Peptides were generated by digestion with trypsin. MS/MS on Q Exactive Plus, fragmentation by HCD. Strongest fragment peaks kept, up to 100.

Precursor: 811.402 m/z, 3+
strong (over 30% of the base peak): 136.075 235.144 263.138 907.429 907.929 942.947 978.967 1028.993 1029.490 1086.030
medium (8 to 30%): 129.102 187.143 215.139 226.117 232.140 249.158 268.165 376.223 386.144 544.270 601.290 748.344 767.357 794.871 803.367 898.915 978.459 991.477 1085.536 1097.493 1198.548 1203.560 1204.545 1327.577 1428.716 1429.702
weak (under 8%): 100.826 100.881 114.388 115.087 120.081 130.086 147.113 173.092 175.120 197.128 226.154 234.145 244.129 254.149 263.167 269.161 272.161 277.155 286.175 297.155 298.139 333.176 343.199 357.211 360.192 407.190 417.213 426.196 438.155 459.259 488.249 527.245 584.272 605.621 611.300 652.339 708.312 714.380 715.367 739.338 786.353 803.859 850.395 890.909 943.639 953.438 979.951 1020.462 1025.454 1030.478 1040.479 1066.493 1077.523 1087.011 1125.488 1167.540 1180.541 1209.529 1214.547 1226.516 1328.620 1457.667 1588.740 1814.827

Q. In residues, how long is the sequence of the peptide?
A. Residues: 22.

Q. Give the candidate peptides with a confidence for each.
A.
1) VYITAAPQC(cam)PKPDNYLGPNGEK 99%

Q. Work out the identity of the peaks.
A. 235.144 a2, 907.929 b16-17^2+, 263.138 b2, 136.075 imm(Y), 907.429 y16^2+, 1029.490 y19^2+ iso1, 1028.993 y19^2+, 1086.030 y20^2+ iso1, 978.967 y18^2+ iso1, 942.947 y17^2+, 601.290 y6, 1428.716 y13, 1085.536 y20^2+, 978.459 y18^2+, 1203.560 y11, 215.139 int(IT), 268.165 int(LGP), 249.158 int(YI-28), 129.102 y1-18, 794.871 y14^2+, 376.223 b3, 991.477 y9, 898.915 y16-17^2+, 187.143 int(IT-28), 544.270 y5, 147.113 y1, 173.092 int(TA), 1588.740 y14, 286.175 int(ITA), 584.272 y6-17, 197.128 int(IT-18), 244.129 int(TAA), 226.154 int(PK), 333.176 y3, 277.155 int(YI), 459.259 b4-18, 357.211 int(ITAA), 714.380 y7, 611.300 int(PQC(cam)PK), 130.086 y1-17, 786.353 y14-17^2+, 527.245 y5-17, 850.395 y15-17^2+, 1020.462 y19-17^2+
Apparently also in the isolation window: AGPAETGSWDTYGVGR, 2+, precursor 812.37. Ions: 175.120 y1, 226.117 b3, 232.140 y2, 297.155 b4, 426.196 b5, 652.339 y6, 1040.479 y9, 1097.493 y10, 1198.548 y11